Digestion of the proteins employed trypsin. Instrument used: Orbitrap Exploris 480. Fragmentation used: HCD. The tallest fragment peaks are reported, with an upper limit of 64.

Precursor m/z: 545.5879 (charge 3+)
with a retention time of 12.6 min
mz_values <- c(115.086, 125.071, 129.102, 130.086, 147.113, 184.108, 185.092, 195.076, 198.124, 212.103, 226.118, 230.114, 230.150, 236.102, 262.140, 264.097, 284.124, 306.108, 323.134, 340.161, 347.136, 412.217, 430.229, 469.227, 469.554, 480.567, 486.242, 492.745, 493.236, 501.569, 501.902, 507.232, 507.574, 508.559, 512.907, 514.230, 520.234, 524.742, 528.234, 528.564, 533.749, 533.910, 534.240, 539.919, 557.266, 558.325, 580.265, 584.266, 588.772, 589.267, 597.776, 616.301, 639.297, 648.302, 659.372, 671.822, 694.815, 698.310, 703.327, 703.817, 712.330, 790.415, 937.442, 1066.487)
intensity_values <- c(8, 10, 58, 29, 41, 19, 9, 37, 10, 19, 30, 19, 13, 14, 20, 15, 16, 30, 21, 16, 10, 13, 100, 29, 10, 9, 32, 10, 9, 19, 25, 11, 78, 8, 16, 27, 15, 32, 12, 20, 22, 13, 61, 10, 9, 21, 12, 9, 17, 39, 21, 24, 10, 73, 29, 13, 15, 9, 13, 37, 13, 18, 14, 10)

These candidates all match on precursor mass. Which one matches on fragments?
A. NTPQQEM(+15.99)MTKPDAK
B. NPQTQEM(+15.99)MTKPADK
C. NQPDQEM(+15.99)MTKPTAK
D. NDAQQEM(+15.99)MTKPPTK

Best fit: B
Ion matches (b and y): 11 for A, 16 for B, 3 for C and 1 for D.

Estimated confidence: probable, 95%
Could also be: NPQTQEMM(+15.99)TKPADK, outside chance, 5%
Explained peaks (best match): 129.102 -> y1-H2O | 130.086 -> y1-NH3 | 147.113 -> y1 | 184.108 -> a2 | 195.076 -> b2-NH3 | 198.124 -> PQ-CO internal | 212.103 -> b2 | 226.118 -> PQ internal | 230.114 -> QT internal | 230.150 -> TK internal | 262.140 -> y2 | 284.124 -> PAD internal | 323.134 -> b3-NH3 | 340.161 -> b3 | 412.217 -> y4-H2O | 430.229 -> y4 | 469.227 -> y8(2+) | 507.574 -> y13(3+) | 524.742 -> y9-H2O(2+) | 533.749 -> y9(2+) | 558.325 -> y5 | 584.266 -> PQTQE internal | 588.772 -> y10-H2O(2+) | 589.267 -> y10-NH3(2+) | 597.776 -> y10(2+) | 616.301 -> y11-CH4SO(2+) | 639.297 -> y11-H2O(2+) | 648.302 -> y11(2+) | 659.372 -> y6 | 698.310 -> b6 | 703.327 -> y12-H2O(2+) | 703.817 -> y12-NH3(2+) | 712.330 -> y12(2+) | 790.415 -> y7 | 937.442 -> y8 | 1066.487 -> y9